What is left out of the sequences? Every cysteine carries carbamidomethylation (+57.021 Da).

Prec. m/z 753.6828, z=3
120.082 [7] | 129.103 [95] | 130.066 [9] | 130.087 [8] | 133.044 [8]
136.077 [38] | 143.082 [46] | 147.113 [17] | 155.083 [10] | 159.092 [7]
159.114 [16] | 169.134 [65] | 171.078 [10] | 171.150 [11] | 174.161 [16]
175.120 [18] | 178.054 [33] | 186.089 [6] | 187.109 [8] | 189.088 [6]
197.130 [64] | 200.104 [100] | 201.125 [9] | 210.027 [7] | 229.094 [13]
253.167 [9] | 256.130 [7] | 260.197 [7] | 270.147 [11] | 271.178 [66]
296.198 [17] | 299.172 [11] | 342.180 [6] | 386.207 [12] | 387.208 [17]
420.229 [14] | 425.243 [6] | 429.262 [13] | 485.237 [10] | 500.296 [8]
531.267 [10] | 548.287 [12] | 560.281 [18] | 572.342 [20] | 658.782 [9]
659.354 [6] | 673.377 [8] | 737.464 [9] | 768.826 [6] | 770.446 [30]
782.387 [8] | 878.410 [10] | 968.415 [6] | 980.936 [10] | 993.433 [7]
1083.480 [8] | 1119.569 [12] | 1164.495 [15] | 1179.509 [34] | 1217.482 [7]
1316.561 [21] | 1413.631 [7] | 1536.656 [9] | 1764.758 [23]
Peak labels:
y1	147.113
y2	260.197
y3	420.229
y4	548.287
y7	878.410
y8	993.433
y10	1179.509
y11	1316.561
y11^2	658.782
y13	1536.656
y13^2	768.826
y15	1764.758
y17^2	980.936
b2	143.082
b3	200.104
b4	299.172
y1-H2O	129.103
y1-NH3	130.087
y4-NH3	531.267
b12-H2O	1119.569
b12-H2O^2	560.281
a4	271.178
int VPV	296.198
int PVVE	425.243
immonium C(cam)	133.044
immonium Y	136.077
Rank 1: AAGVPVVEGYHGEDQSDQCLK
Conf.: very high
PTMs: only the fixed ones; Molecular formula: C95H147N27O35S; Backbone bonds with an ion: 13 of 20; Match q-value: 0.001; Protein's organism: Homo sapiens; Cleavage: one end was not made by the enzyme; Residues the ladder does not order: P5-V6, V7-E8, G9-Y10, G12-E13, Q15-D17

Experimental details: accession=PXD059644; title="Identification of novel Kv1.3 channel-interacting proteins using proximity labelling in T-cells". This one is from Homo sapiens. The sample: strain: Jurkat clone E6-1; material: cells; medium: RPMI-1640 with 10% FBS. Protease: trypsin. MS instrument: Q Exactive. Processing: isotope clusters collapsed and converted to charge 1; other peaks left as measured.